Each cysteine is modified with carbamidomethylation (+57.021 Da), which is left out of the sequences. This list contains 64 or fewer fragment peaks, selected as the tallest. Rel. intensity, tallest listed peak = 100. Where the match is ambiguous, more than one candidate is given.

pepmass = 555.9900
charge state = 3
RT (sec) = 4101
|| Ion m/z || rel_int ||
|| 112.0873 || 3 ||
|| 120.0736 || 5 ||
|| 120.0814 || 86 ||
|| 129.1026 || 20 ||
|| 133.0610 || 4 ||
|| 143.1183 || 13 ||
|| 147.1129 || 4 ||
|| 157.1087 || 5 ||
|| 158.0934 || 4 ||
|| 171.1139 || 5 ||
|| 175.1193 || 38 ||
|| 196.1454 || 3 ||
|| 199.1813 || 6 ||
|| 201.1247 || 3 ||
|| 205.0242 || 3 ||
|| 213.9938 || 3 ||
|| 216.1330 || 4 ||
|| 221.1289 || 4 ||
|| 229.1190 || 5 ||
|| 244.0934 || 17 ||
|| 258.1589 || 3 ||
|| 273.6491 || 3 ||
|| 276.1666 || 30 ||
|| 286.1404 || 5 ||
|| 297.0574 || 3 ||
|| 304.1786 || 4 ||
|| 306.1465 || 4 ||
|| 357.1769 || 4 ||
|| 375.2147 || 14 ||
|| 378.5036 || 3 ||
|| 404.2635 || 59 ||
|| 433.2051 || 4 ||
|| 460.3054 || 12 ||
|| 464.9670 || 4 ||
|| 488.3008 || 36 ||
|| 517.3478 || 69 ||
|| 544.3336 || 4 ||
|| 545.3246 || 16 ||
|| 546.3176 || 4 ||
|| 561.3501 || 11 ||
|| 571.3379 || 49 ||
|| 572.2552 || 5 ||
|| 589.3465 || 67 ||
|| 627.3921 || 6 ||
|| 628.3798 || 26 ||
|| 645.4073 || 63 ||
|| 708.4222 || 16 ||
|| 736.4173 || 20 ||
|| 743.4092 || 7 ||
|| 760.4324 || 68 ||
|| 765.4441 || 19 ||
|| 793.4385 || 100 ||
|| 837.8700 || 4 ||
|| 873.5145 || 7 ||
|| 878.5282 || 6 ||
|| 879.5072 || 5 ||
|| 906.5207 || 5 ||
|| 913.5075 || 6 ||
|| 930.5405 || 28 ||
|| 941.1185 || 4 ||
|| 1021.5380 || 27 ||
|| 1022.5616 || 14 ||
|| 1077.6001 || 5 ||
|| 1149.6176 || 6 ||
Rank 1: RFALTFGLDQLKTR 0.45 / RFALTFGLDQIKTR 0.45
Leucine and isoleucine cannot be told apart here.
Neutral mass: 1664.948 Da
Peaks accounted for, taking the likeliest candidate: 112.09 is R-NH3 immonium | 120.08 is F immonium | 143.12 is int GL-CO | 157.11 is y1-H2O | 158.09 is y1-NH3 | 171.11 is int GL | 175.12 is y1 | 201.12 is int LD-CO | 229.12 is int LD | 244.09 is int DQ | 258.16 is y2-H2O | 276.17 is y2 | 286.14 is int GLD | 304.18 is b2 | 306.15 is int TFG | 357.18 is int LDQ | 375.21 is b3 | 404.26 is y3 | 460.31 is a4 | 488.30 is b4 | 517.35 is y4 | 561.35 is a5 | 571.34 is b5-H2O | 589.35 is b5 | 627.39 is y5-H2O | 628.38 is y5-NH3 | 645.41 is y5 | 708.42 is a6 | 736.42 is b6 | 743.41 is y6-NH3 | 760.43 is y6 | 765.44 is a7 | 793.44 is b7 | 873.51 is y7 | 878.53 is a8 | 906.52 is b8 | 913.51 is y8-NH3 | 930.54 is y8 | 1021.54 is b9 | 1077.60 is y9 | 1149.62 is b10

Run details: The sample comes from Homo sapiens. The sample was digested using trypsin. For these spectra the fragmentation method was HCD.